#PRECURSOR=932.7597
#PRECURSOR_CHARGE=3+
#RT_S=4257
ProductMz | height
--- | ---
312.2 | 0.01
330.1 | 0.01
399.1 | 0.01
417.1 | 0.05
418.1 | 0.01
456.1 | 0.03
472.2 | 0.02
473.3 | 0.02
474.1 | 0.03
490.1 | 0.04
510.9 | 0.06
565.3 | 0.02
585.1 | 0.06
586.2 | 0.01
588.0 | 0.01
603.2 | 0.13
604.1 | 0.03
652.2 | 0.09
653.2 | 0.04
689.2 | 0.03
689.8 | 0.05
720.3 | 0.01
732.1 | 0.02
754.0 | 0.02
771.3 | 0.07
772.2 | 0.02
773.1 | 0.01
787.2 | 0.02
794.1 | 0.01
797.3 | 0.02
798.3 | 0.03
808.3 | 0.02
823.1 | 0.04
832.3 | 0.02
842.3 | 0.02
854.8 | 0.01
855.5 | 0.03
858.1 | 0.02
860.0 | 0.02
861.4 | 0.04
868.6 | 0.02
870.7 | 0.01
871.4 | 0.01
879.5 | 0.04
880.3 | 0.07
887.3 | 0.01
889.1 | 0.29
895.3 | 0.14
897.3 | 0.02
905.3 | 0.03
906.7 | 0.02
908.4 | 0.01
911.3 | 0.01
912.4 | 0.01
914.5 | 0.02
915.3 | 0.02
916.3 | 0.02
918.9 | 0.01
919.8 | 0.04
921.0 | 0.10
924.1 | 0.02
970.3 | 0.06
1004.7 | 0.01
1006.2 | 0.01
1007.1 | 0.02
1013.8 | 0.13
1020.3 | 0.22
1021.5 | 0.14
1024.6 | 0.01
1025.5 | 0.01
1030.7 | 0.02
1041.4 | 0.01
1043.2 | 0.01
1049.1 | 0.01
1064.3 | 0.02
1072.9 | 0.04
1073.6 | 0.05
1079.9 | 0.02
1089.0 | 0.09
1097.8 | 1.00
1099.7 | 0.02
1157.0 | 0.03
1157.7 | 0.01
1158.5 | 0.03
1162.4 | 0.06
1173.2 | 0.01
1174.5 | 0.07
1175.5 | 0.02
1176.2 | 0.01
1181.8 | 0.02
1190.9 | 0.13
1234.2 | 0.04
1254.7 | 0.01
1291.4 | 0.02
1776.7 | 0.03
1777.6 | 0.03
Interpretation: (+42.01)-ATDSGEPASTEDSEK(+229.16)PDGVSFENR 0.99
Mods: acetylation on the N-terminus and a TMT 6/10/11-plex tag on K15
Formula: C112[13C]4H179N30[15N]O49
Precursor error: +0.0 ppm
Share of listed intensity explained: 63%
Bonds covered: 9 of 23
From protein: Serine/threonine-protein kinase WNK3 (Wnk3, Q80XP9)
Position in protein: 2-25
Organism: Mus musculus
Measured neutral mass: 2795.257 Da
Residues the ladder does not order: T2-D3, P7-A8, S9-S13, E14-K15, P16-V19, S20-R24
Matched peaks: b4 417.1; b5-H2O 456.1; b5 474.1; b6-H2O 585.1; b6-H2O isotope 586.2; b6 603.2; b6 isotope 604.1; y5 652.2; y5 isotope 653.2; y11(2+) 754.0; b8 771.3; b8 isotope 772.2; b15(2+) 889.1; y23(3+) 895.3; y8-H2O 905.3; y16(2+) 1013.8; y9 1020.3; y9 isotope 1021.5; b19(2+) 1072.9; y18-NH3(2+) or y18-H2O(2+) 1089.0; y18(2+) 1097.8; y20(2+) 1190.9; y21(2+) 1234.2; b15 1776.7; b15 isotope 1777.6

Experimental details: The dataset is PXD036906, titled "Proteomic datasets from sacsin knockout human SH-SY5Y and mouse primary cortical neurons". Species sampled: Mus musculus. The enzyme used for digestion was trypsin. Fragmented using CID. Low-resolution MS/MS; allow 0.5 m/z on fragment masses.